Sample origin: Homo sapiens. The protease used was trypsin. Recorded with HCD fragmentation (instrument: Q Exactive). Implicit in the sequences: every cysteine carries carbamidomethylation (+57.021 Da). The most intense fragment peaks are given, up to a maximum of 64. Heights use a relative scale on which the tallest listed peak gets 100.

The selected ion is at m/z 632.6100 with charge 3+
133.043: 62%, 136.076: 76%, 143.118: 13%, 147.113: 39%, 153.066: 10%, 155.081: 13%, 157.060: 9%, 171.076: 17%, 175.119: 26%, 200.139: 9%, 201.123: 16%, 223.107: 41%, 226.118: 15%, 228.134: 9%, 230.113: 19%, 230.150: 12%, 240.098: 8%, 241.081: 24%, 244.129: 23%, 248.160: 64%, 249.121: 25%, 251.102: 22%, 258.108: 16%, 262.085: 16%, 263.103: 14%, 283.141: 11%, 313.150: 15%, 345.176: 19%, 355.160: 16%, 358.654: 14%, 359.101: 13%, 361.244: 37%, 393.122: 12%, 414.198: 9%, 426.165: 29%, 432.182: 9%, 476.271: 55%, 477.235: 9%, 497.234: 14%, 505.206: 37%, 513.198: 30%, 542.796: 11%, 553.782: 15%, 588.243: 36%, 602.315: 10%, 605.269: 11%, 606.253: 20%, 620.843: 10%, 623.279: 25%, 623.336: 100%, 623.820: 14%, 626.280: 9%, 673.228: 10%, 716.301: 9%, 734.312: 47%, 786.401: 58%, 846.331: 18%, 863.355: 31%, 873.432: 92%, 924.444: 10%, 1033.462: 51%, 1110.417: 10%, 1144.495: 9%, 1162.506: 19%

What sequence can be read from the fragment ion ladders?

With m/z 632.6100 and charge 3+, the precursor has a neutral mass of 1894.808 Da.

y series | from C-terminus | start H2O + H+ (19.018):
y1 147.113: +128.095 = K
y2 248.160: +101.047 = T
y3 361.244: +113.084 = L/I
y4 476.271: +115.027 = tentatively D
y5 623.336: +147.065 = F
y6 786.401: +163.065 = Y
y7 873.432: +87.031 = S
y8 1033.462: +160.030 = C(+57.02)
y9 1162.506: +129.044 = E
Mass difference, last y ion to MH+: 733.31 = a stretch that the mass alone does not identify

b fragments, read from the N-terminus, starting with one proton (1.007):
b2 244.129: +243.122 = maybe D + K, or R + S; order not shown
b3 345.176: +101.047 = T
b4 505.206: +160.030 = C(+57.02)
b5 606.253: +101.047 = T
b6 734.312: +128.059 = Q
b7 863.355: +129.043 = E
b9 1110.417: +247.062 = maybe C(+57.02) + S; order not shown

The steps fix [243.122]TCTQECSYF[115.027]LTK, where a mass stands for residues that they leave open. Leu and Ile weigh the same, so both are written L.

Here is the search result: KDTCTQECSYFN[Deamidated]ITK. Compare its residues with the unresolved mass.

KD accounts for the 243.122 gap (calc. 243.122).
N[Deamidated] accounts for the 115.027 gap (calc. 115.027).
Whole peptide: calculated 1894.808 Da, measured 1894.808.

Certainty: 0.99
Annotated peaks:
y1+ 147.113
y2+ 248.160
y3+ 361.244
y4+ 476.271
y5+ 623.336
y6+ 786.401
y7+ 873.432
y8+ 1033.462
y9+ 1162.506
b2+ 244.129
b3+ 345.176
b4+ 505.206
b5+ 606.253
b6+ 734.312
b7+ 863.355
b7++ 432.182
b9+ 1110.417
y2-H2O+ 230.150
y9-H2O+ 1144.495
b2-H2O+ 226.118
b5-H2O+ 588.243
b6-H2O+ 716.301
b6-H2O++ 358.654
b7-NH3+ 846.331
int(SY-CO) 223.107
int(TQ) 230.113
int(QE-H2O) 240.098
int(SY) 251.102
int(QE) 258.108
int(TC) 262.085
int(FN[Deamidated]) 263.103
int(YFN[Deamidated]) 426.165
int(FN[Deamidated]IT) 477.235
int(SYFN[Deamidated]) 513.198
imm(C(cam)) 133.043
imm(Y) 136.076